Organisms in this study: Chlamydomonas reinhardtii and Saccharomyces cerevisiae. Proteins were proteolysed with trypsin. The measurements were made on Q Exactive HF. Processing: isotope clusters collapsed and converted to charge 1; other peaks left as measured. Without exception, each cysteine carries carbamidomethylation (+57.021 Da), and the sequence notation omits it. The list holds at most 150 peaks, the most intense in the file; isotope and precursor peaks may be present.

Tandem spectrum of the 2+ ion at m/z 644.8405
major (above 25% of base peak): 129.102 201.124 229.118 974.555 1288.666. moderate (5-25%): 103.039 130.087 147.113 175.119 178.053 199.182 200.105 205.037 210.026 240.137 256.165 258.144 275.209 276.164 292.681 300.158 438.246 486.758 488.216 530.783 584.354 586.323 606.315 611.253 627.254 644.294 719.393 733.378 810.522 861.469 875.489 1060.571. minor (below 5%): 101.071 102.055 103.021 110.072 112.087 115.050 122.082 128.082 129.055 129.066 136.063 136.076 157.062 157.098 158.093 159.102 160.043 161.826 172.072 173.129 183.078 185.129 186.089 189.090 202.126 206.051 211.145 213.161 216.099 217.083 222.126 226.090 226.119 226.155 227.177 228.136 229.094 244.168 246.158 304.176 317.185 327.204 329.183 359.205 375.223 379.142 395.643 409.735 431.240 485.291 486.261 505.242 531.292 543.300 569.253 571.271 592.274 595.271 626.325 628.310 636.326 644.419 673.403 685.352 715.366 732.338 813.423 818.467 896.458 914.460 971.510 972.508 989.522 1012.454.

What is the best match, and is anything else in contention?
DLAQKEQTVEK
Est. probability: 99%

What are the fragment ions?
- y1 +K, 147.113
- y3 +VE, 375.223
- y6 +EQT, 733.378
- y7 +K, 861.469
- y7(2+), 431.240
- y8 +Q, 989.522
- y9 +A, 1060.571
- y9(2+), 530.783
- b2 +DL, 229.118
- b3 +A, 300.158
- b6 +QKE, 685.352
- b7 +Q, 813.423
- b8 +T, 914.460
- y1-H2O, 129.102
- y1-NH3, 130.087
- y2-H2O, 258.144
- y5-H2O, 586.323
- y6-H2O, 715.366
- y8-H2O, 971.510
- y8-NH3, 972.508
- y8-H2O(2+), 486.261
- y8-NH3(2+), 486.758
- b8-H2O, 896.458
- a2, 201.124
- precursor-NH3(2+), 636.326
- int. QTV, 329.183
- immonium Q, 101.071
- immonium E, 102.055
- a2+i, 202.126

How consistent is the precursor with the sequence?
A theoretical m/z of 644.8408 puts the error at -0.5 ppm.

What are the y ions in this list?
y1, y3, y6, y7, y8 and y9.

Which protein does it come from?
Tricalbin-2 (TCB2, P48231, Saccharomyces cerevisiae), residues 150 to 160.